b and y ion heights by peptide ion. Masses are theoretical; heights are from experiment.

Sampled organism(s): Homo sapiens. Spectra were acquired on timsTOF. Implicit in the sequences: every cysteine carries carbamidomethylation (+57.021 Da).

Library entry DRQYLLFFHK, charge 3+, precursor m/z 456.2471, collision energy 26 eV
346.200 43 y5²⁺
400.194 44 b3
431.240 65 y3
563.257 100 b4
578.309 31 y4
676.341 19 b5
691.393 55 y5
789.425 27 b6

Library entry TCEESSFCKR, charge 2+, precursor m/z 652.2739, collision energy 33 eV
262.086 23 b2
303.214 16 y2
391.128 19 b3
463.245 12 y3
520.171 15 b4
607.203 17 b5
610.313 9 y4
694.235 13 b6
697.345 49 y5
784.377 100 y6
913.420 63 y7
1001.334 11 b8
1042.462 82 y8
1129.429 13 b9
1202.493 12 y9

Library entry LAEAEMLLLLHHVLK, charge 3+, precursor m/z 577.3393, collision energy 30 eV
430.279 68 y7²⁺
633.383 100 y5
645.291 29 b6
686.376 40 b12²⁺
746.467 26 y6
758.375 29 b7
808.963 37 y14²⁺
859.551 19 y7
871.459 41 b8
984.543 25 b9

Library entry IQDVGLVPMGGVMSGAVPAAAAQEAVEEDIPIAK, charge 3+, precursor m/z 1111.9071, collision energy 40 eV
428.287 54 y4
456.245 8 b4
513.267 6 b5
541.371 15 y5
626.351 11 b6
656.398 9 y6
671.348 29 y12²⁺
706.867 12 y13²⁺
725.419 100 b7
777.904 18 y15²⁺
785.440 8 y7
861.949 25 y17²⁺
911.483 10 y18²⁺
914.483 28 y8
953.512 8 b9
975.513 23 y20²⁺
1010.534 11 b10
1013.551 9 y9
1019.029 11 y21²⁺
1067.555 7 b11
1084.589 12 y10
1162.594 19 y24²⁺
1166.624 14 b12
1213.631 8 y11
1256.625 21 y26²⁺
1297.664 12 b13
1305.151 19 y27²⁺
1341.690 9 y12
1384.696 16 b14
1412.727 8 y13
1439.738 6 y30²⁺
1483.764 5 y14
1512.755 15 b16
1611.823 21 b17

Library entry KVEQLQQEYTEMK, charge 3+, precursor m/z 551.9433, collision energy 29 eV
278.153 59 y2
299.682 43 b5²⁺
336.157 48 y5²⁺
357.213 13 b3
363.711 29 b6²⁺
400.678 36 y6²⁺
407.196 23 y3
427.740 10 b7²⁺
485.272 85 b4
492.261 12 b8²⁺
508.244 18 y4
528.737 32 y8²⁺
585.279 46 y9²⁺
598.356 68 b5
649.308 20 y10²⁺
671.307 100 y5
726.414 29 b6
800.349 47 y6
854.473 16 b7
928.408 39 y7
983.516 13 b8
1056.467 20 y8

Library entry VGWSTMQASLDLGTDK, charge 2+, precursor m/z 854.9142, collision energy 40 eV
262.140 36 y2
343.176 78 b3
363.187 43 y3
420.209 77 y4
430.208 31 b4
531.256 89 b5
533.293 57 y5
648.320 43 y6
662.297 57 b6
761.404 39 y7
790.355 33 b7
848.436 69 y8
861.392 67 b8
919.473 86 y9
948.424 37 b9
1047.532 100 y10
1061.508 27 b10
1176.535 32 b11
1178.572 63 y11
1279.620 28 y12
1289.620 28 b12
1346.641 19 b13
1366.652 17 y13
1562.716 17 b15
1609.753 18 y15

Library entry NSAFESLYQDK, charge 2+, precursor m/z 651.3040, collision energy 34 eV
202.082 55 b2
262.140 43 y2
273.119 68 b3
390.198 95 y3
420.188 71 b4
549.230 32 b5
553.262 58 y4
636.262 23 b6
666.346 25 y5
753.378 100 y6
882.420 75 y7
912.410 24 b8
1029.489 65 y8
1040.468 31 b9
1100.526 82 y9
1155.495 33 b10
1187.558 37 y10

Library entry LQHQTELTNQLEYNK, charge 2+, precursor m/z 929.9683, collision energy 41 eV
379.209 50 b3
424.219 81 y3
507.267 100 b4
553.262 91 y4
608.315 36 b5
666.346 46 y5
737.358 51 b6
794.404 79 y6
850.442 43 b7
908.447 71 y7
951.489 83 b8
1009.495 56 y8
1122.579 31 y9
1306.675 66 b11
1352.669 46 y11
1435.718 52 b12

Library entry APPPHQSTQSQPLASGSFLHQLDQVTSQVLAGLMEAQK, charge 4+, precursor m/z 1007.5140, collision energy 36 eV
475.251 46 y4
480.763 42 y9²⁺
500.262 22 b5
580.278 28 b11²⁺
606.292 33 y5
628.320 25 b6
719.376 27 y6
720.865 52 b14²⁺
764.381 27 b15²⁺
776.397 100 y7
847.434 23 y8
960.518 42 y9
1031.490 11 b10
1059.587 15 y10
1155.585 18 b22²⁺
1159.549 29 b11
1187.645 19 y11
1213.098 22 b23²⁺
1274.677 19 y12
1277.128 43 b24²⁺
1294.163 13 y24²⁺
1326.662 30 b25²⁺
1329.681 36 y25²⁺
1377.186 29 b26²⁺

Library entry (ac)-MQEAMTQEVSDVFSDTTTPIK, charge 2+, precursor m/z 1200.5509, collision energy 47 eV
357.250 100 y3
431.159 77 b3
458.297 40 y4
502.197 56 b4
633.237 79 b5
660.393 38 y6
734.285 29 b6
775.420 30 y7
862.452 40 y8
991.386 64 b8
1009.520 53 y9
1090.454 58 b9
1292.513 34 b11
1310.647 44 y12
1538.650 48 b13

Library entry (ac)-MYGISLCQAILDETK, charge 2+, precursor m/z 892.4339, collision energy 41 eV
248.160 58 y2
337.122 59 b2
377.203 45 y3
394.143 35 b3
492.230 35 y4
507.227 65 b4
594.259 40 b5
605.314 87 y5
707.343 27 b6
718.398 43 y6
789.435 72 y7
867.374 100 b7
917.494 31 y8
995.432 46 b8
1066.470 60 b9
1077.525 47 y9
1179.554 19 b10
1190.609 63 y10
1277.641 51 y11
1292.638 39 b11
1390.725 23 y12
1447.746 29 y13
1536.707 16 b13